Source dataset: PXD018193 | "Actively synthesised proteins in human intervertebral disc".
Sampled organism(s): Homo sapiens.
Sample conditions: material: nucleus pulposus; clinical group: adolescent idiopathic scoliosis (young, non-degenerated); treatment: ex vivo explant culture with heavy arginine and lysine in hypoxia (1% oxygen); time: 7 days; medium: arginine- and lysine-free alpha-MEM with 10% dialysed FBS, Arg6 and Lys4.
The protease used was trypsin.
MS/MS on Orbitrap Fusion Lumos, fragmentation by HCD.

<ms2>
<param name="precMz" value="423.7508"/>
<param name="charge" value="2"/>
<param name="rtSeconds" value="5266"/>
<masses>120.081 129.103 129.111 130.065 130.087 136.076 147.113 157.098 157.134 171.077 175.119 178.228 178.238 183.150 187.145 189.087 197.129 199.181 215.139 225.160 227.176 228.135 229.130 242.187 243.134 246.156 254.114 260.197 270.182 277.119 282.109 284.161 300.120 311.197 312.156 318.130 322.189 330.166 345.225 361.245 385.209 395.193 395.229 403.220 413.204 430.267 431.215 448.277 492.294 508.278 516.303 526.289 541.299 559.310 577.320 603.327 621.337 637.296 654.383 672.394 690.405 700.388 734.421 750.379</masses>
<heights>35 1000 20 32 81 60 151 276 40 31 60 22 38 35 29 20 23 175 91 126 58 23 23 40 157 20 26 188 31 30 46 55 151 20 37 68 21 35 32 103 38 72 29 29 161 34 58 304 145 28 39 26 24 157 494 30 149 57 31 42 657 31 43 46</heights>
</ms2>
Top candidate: [Carbamyl]-ILESTLK, probability 0.90
Modifications: carbamylation on the N-terminus
Elemental formula: C37H67N9O13
Taxon: Bos taurus
Neutral mass: 845.487 Da
Labelled peaks:
* 129.103 = a1+
* 690.405 = y6+
* 577.320 = y5+
* 448.277 = y4+
* 157.098 = b1+
* 260.197 = y2+
* 243.134 = int(LE)
* 559.310 = y5-H2O+
* 300.120 = int(EST-H2O)
* 147.113 = y1+
* 361.245 = y3+
* 215.139 = int(TL)
* 130.087 = y1-NH3+
* 318.130 = int(EST)
* 431.215 = int(LEST)
* 672.394 = y6-H2O+
* 242.187 = a2+
* 312.156 = int(LES-H2O)
* 330.166 = int(LES)
* 430.267 = y4-H2O+
* 270.182 = b2+
* 171.077 = int(ST-H2O)
* 700.388 = b6+
* 187.145 = int(TL-CO)
* 197.129 = int(TL-H2O)
* 189.087 = int(ST)